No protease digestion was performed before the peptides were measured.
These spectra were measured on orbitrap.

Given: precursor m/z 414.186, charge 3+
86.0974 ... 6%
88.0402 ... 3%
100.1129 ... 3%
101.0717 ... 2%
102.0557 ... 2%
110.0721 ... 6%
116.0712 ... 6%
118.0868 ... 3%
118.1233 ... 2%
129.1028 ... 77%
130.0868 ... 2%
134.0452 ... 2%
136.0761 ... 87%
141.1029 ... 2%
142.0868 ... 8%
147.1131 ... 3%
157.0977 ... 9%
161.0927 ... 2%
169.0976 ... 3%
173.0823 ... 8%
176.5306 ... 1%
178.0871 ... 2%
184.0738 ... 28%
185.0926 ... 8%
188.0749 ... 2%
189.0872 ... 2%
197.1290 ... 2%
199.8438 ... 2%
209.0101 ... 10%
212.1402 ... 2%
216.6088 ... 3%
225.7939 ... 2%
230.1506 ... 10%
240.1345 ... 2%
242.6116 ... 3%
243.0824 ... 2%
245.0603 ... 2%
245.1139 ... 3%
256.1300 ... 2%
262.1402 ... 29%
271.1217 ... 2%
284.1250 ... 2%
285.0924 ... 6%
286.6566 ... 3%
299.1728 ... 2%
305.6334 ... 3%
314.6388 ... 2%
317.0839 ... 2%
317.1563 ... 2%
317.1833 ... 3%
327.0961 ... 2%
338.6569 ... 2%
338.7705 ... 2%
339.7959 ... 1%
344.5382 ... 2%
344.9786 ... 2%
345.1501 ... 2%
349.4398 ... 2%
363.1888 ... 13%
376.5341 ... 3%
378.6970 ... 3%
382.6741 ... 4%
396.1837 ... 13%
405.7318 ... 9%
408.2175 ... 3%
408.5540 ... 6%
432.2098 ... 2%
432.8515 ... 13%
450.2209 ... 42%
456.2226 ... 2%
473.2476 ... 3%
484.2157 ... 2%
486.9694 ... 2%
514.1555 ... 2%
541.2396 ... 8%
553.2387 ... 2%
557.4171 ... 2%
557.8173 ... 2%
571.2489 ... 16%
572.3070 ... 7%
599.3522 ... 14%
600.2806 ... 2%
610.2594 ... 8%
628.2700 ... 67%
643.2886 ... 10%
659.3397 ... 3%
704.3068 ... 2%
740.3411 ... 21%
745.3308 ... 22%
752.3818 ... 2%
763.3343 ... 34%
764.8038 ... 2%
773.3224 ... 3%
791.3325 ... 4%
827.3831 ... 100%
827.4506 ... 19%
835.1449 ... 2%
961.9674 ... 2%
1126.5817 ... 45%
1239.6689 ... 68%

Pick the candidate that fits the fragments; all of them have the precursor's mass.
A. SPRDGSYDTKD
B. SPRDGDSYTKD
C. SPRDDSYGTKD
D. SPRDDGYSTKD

Choice D (SPRDDGYSTKD). Totals of matched b and y ions: 7 for A, 7 for B, 6 for C and 10 for D.

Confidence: very strong
Labelled peaks: 134.0452 y_1; 262.1402 y_2; 363.1888 y_3; 450.2209 y_4; 185.0926 b_2; 456.2226 b_4; 571.2489 b_5; 628.2700 b_6; 314.6388 b_6^2; 791.3325 b_7; 245.1139 y_2-17; 432.2098 y_4-18; 216.6088 y_4-18^2; 553.2387 b_5-18; 610.2594 b_6-18; 305.6334 b_6-18^2; 773.3224 b_7-18; 157.0977 a_2; 763.3343 a_7; 299.1728 internal-STK-18; 317.1833 internal-STK; 484.2157 internal-PRDD; 541.2396 internal-PRDDG; 704.3068 internal-PRDDGY; 88.0402 Imm-D; 136.0761 Imm-Y